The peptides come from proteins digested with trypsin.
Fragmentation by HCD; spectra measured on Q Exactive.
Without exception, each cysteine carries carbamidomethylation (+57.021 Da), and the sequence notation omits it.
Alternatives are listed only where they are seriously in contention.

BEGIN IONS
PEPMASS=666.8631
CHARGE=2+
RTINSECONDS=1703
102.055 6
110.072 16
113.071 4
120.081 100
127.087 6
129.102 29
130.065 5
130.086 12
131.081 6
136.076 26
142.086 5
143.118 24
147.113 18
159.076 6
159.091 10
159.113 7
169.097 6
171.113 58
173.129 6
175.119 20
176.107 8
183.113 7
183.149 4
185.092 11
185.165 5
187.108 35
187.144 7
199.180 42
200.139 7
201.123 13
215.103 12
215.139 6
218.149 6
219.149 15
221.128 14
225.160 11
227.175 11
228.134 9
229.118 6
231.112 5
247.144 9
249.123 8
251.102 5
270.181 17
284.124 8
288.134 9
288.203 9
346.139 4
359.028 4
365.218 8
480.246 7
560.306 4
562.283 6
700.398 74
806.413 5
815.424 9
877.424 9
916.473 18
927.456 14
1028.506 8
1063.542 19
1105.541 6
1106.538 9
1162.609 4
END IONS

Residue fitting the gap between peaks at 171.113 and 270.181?
Observed 99.068, residue mass 99.068, matched to valine (V).

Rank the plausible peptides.
VAVFTDPSVELR (99%)

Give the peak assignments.
120.08 -> imm. F, 700.40 -> y6, 171.11 -> b2, 187.11 -> int. SV, 143.12 -> a2, 175.12 -> y1, 1063.54 -> y9, 916.47 -> b9, 270.18 -> b3, 219.15 -> int. VF-CO, 221.13 -> int. FT-CO, 201.12 -> int. VE-CO, 185.09 -> int. PS, 247.14 -> int. VF, 288.20 -> y2, 815.42 -> y7, 249.12 -> int. FT, 159.11 -> int. SV-CO, 169.10 -> int. SV-H2O, 102.06 -> imm. E, 229.12 -> int. VE, 231.11 -> int. FT-H2O, 1162.61 -> y10

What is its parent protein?
Conserved protein (MTH_1088, O27160, Methanothermobacter thermautotrophicus), residues 375 to 386.

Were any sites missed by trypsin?
There are none.

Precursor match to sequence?
Calculated m/z 666.8615 implies an error of +2.3 ppm.

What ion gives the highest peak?
Ion imm. F is the peak at m/z 120.081: the immonium ion of phenylalanine.